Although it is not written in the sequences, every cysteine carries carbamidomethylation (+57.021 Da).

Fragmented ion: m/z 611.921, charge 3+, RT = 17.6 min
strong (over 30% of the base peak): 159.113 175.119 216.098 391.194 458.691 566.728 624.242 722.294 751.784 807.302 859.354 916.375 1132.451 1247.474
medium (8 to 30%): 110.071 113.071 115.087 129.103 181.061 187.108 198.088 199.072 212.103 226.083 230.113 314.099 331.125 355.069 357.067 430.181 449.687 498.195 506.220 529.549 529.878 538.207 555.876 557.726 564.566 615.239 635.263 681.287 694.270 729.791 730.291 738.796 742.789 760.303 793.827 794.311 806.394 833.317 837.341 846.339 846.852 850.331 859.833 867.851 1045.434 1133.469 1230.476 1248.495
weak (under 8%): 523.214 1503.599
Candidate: VSQDR[Deamidated]DSEGHSEDSER - 0.98
PTMs: citrullination on R5
Calculated monoisotopic mass: 1832.7409 Da
Share of listed intensity explained: 65%
Bonds covered: 13 of 15
Measured neutral mass: 1832.741 Da
Peak assignments: 175.119 y1+ | 391.194 y3+ | 506.220 y4+ | 635.263 y5+ | 722.294 y6+ | 859.354 y7+ | 430.181 y7++ | 916.375 y8+ | 458.691 y8++ | 523.214 y9++ | 1132.451 y10+ | 566.728 y10++ | 1247.474 y11+ | 624.242 y11++ | 760.303 y13++ | 867.851 y15++ | 187.108 b2+ | 449.687 y8-H2O++ | 557.726 y10-H2O++ | 615.239 y11-H2O++ | 694.270 y12-NH3++ | 751.784 y13-NH3++ | 159.113 a2+ | 198.088 internal SQ-H2O | 216.098 internal SQ | 331.125 internal SQD | 110.071 imm H

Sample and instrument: Source species: Homo sapiens. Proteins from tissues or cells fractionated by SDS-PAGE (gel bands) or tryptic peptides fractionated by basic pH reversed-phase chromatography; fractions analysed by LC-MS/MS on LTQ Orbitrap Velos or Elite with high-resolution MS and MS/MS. The digestion used trypsin. Fragmented using HCD.